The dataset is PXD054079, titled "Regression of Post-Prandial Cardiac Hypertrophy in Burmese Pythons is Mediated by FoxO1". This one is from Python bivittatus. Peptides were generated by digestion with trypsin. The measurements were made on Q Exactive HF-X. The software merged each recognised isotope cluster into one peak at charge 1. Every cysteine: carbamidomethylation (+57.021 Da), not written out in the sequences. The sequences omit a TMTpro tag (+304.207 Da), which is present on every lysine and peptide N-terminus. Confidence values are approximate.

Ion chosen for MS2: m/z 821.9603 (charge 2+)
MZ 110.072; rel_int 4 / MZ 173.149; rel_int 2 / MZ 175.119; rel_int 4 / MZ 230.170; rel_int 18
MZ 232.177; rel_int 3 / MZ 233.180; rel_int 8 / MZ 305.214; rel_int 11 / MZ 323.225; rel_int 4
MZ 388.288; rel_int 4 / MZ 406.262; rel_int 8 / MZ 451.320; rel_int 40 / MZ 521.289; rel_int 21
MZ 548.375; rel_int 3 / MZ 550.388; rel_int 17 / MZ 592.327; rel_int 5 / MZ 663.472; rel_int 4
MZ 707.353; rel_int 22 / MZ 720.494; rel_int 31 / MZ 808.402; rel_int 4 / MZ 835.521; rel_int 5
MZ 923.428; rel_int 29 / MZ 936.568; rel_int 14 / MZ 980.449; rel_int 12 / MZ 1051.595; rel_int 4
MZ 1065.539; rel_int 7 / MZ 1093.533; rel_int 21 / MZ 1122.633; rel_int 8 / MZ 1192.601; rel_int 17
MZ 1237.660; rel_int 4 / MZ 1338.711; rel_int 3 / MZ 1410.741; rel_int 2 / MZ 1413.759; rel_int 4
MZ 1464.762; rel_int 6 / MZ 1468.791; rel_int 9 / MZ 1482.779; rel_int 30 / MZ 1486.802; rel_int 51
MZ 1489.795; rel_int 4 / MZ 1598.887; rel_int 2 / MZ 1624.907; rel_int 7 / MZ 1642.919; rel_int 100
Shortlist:
  TN[Deamidated]ADTDGLVK (very high)
PTMs: deamidation on N2 | Molecular formula: C58[13C]14H121N13[15N]4O25 | Calculated monoisotopic mass: 1641.9071 Da | Precursor error: -0.6 ppm | Cleavages seen: 9 of 9 | Source protein: Dihydrolipoyl dehydrogenase (DLD, A0A9F5JBR0) | Location: 424-433 | Observed mass: 1641.906 Da | Residues the ladder does not order: none
Peak labels: {"1642.92": "precursor", "451.32": "y_1", "720.49": "y_4", "923.43": "b_6", "707.35": "b_4", "1093.53": "b_8", "521.29": "b_2", "1192.60": "b_9", "550.39": "y_2", "936.57": "y_6", "980.45": "b_7", "305.21": "cleaved tag", "1122.63": "y_8", "406.26": "b_1", "1065.54": "a_8", "592.33": "b_3", "835.52": "y_5", "808.40": "b_5", "1051.60": "y_7", "1237.66": "y_9", "663.47": "y_3"}